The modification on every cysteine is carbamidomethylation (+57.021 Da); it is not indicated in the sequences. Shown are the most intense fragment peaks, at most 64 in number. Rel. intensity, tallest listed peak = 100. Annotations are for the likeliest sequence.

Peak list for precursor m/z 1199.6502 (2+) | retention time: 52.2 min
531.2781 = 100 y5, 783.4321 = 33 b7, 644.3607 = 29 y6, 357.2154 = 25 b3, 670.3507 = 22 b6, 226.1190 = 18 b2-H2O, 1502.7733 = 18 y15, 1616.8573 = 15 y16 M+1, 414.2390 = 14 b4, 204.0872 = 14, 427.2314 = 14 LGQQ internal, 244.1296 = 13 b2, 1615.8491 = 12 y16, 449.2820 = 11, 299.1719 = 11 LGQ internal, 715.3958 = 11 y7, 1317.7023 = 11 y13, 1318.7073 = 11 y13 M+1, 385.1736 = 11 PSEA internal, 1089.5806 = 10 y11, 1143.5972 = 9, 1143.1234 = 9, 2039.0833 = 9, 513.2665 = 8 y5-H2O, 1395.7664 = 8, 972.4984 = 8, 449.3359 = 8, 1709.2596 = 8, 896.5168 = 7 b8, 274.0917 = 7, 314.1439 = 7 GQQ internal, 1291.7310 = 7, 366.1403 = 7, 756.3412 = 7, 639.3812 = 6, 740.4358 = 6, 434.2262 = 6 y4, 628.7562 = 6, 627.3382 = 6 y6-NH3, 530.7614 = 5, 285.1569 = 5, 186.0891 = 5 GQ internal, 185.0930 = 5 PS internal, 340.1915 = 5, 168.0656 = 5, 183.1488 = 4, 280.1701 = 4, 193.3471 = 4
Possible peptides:
  (+43.01)-TVLGQQILGQLDSSSLALPSEAK, probability 0.90
Molecular formula: C103H176N28O37; Matched intensity: 72%; Backbone bonds with an ion: 12 of 22; Order not shown by the fragments: T1-V2, G9-Q10, L11-D12, S13-L16, S20-K23

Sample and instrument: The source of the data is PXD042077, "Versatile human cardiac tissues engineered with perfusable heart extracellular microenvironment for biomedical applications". Sample: Sus scrofa domesticus. Conditions of this sample: material: decellularized heart extracellular matrix hydrogel. Proteins were proteolysed with trypsin. The spectra come from Q Exactive HF, and fragmentation was by HCD.